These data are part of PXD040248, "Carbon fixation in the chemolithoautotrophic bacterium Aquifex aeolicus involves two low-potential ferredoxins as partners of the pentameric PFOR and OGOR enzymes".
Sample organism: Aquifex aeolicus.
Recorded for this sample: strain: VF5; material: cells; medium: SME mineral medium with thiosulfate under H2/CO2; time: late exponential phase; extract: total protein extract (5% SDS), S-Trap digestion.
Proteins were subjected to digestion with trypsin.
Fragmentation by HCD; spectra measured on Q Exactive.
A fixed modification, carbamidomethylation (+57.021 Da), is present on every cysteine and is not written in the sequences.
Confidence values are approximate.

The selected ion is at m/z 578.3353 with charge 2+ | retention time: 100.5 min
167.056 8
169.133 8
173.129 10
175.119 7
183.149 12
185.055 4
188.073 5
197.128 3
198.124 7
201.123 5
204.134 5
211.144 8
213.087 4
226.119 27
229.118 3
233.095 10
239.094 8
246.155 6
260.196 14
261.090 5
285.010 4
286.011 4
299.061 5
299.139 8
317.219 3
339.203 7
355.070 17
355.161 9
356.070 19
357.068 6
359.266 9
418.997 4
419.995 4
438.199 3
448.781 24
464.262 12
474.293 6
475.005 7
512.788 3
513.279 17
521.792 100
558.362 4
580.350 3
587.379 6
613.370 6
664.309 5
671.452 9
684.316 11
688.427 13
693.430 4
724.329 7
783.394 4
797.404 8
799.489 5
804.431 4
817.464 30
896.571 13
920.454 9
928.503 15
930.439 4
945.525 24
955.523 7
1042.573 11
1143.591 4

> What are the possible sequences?
LPQETLDVLK [high]

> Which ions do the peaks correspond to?
y2	260.196
y3	359.266
y4	474.293
y5	587.379
y6	688.427
y7	817.464
y8	945.525
y9	1042.573
y9++	521.792
b2	211.144
b3	339.203
b7	797.404
y8-NH3	928.503
y8-H2O++	464.262
y9-H2O++	512.788
y9-NH3++	513.279
a2	183.149
int. PQ-CO	198.124
int. LD-CO	201.123
int. PQ	226.119
int. LD	229.118
int. PQE	355.161
int. PQETLD	684.316

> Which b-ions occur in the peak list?
b2, b3 and b7.

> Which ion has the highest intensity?
You are looking at y9++ at m/z 521.792, which corresponds to the last 9 residues (PQETLDVLK), charge 2+.

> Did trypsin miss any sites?
Missed sites: 0.